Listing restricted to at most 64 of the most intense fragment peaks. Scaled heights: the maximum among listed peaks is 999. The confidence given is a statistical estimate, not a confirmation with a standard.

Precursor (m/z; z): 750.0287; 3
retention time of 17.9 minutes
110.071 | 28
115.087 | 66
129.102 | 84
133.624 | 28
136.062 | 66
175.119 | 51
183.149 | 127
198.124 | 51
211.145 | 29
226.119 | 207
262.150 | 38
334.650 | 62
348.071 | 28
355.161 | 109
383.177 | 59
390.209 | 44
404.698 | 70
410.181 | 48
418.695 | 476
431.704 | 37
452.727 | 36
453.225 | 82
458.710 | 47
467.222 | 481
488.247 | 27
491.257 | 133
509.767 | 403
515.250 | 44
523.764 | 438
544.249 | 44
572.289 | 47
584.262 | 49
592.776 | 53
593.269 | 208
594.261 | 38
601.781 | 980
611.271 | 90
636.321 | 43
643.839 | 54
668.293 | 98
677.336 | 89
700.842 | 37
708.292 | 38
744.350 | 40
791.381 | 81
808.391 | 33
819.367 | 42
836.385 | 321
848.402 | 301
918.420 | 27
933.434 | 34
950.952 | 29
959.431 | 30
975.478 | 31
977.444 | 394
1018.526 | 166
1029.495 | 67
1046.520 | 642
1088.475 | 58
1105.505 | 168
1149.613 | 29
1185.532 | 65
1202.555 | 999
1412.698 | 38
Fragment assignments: 110.071 Imm-H, 175.119 y1, 183.149 internal PI-CO, 198.124 internal PQ-CO, 211.145 internal PI, 226.119 internal PQ, 262.150 y2, 334.650 b6^2+, 355.161 internal PQE, 383.177 b7^2+, 390.209 y3, 410.181 b8-NH3^2+, 418.695 b8^2+, 458.710 b9-NH3^2+, 467.222 b9^2+, 491.257 y4, 515.250 b10-NH3^2+, 523.764 b10^2+, 544.249 y9-H2O^2+, 572.289 b11^2+, 592.776 y10-H2O^2+, 601.781 y10^2+, 611.271 b5, 636.321 b12^2+, 668.293 b6, 677.336 y5, 700.842 b13^2+, 744.350 p-NH3^3+, 791.381 y6, 808.391 a8, 836.385 b8, 848.402 y7, 933.434 b9, 959.431 y8-H2O, 977.444 y8, 1018.526 a10, 1029.495 b10-NH3, 1046.520 b10, 1088.475 y9-NH3, 1105.505 y9, 1185.532 y10-NH3, 1202.555 y10, 1412.698 y12
Match: KGC[Propionamide]NHGPAPIPQEGNWTQSR (prob. 70%)
Measured neutral mass: 2247.064 Da

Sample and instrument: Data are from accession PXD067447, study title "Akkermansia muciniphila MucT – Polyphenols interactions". The biological source of the sample is Akkermansia muciniphila ATCC BAA-835. Sample conditions: strain: MucT (ATCC BAA-835); material: cells; medium: basal medium; treatment: vehicle control; time: 21 h. Digested with trypsin. Recorded with HCD fragmentation (instrument: Orbitrap Exploris 480).